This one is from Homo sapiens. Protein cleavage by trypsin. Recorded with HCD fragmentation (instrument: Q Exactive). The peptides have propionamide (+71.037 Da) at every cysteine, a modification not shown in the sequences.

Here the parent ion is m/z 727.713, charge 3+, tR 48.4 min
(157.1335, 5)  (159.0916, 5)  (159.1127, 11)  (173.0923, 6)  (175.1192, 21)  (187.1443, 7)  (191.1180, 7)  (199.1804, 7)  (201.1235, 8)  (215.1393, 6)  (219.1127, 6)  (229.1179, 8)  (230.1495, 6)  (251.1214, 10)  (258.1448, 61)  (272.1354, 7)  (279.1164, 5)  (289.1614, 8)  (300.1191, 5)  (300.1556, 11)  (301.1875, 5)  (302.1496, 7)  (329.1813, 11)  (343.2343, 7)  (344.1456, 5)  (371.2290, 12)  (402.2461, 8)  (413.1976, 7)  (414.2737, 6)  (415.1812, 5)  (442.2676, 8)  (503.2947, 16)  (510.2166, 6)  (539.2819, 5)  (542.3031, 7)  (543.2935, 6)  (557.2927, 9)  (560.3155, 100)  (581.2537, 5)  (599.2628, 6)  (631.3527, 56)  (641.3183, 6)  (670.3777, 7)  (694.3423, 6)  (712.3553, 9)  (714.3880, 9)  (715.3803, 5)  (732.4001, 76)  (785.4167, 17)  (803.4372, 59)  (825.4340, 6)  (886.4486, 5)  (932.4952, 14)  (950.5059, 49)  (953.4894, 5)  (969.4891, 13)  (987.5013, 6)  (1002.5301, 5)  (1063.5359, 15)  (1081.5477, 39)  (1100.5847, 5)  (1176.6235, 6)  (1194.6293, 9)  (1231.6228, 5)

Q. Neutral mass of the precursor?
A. In daltons, 2180.117, from (m/z − 1.00728) × 3.

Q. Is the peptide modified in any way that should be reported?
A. No, nothing to report.

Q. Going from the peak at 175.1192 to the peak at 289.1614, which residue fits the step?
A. They sit 114.0422 apart, and that matches asparagine (N) (residue mass 114.0429).

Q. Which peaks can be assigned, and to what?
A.
  175.1192 y1
  289.1614 y2
  402.2461 y3
  503.2947 y4
  560.3155 y5
  631.3527 y6
  732.4001 y7
  803.4372 y8
  950.5059 y9
  1081.5477 y10
  1194.6293 y11
  258.1448 b3
  371.2290 b4
  442.2676 b5
  557.2927 b6
  670.3777 b7
  886.4486 b9
  987.5013 b10
  1100.5847 b11
  1231.6228 b12
  272.1354 y2-NH3
  542.3031 y5-H2O
  543.2935 y5-NH3
  714.3880 y7-H2O
  715.3803 y7-NH3
  932.4952 y9-H2O
  1063.5359 y10-H2O
  1176.6235 y11-H2O
  953.4894 y18-H2O²⁺
  539.2819 b6-H2O
  969.4891 b10-H2O
  230.1495 a3
  343.2343 a4
  414.2737 a5
  173.0923 internal AT
  187.1443 internal TI-CO
  191.1180 internal FA-CO
  201.1235 internal DL-CO
  215.1393 internal TI
  219.1127 internal FA
  229.1179 internal DL
  251.1214 internal MF-CO
  279.1164 internal MF
  300.1556 internal IAD
  329.1813 internal TLN
  344.1456 internal DLD
  415.1812 internal ADLD

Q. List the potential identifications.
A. SGIIADLDTTIMFATAGTLNR
ID confidence: high

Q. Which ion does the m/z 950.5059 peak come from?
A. At m/z 950.5059 the ion is y9, which denotes the last 9 residues (FATAGTLNR), charge 1+.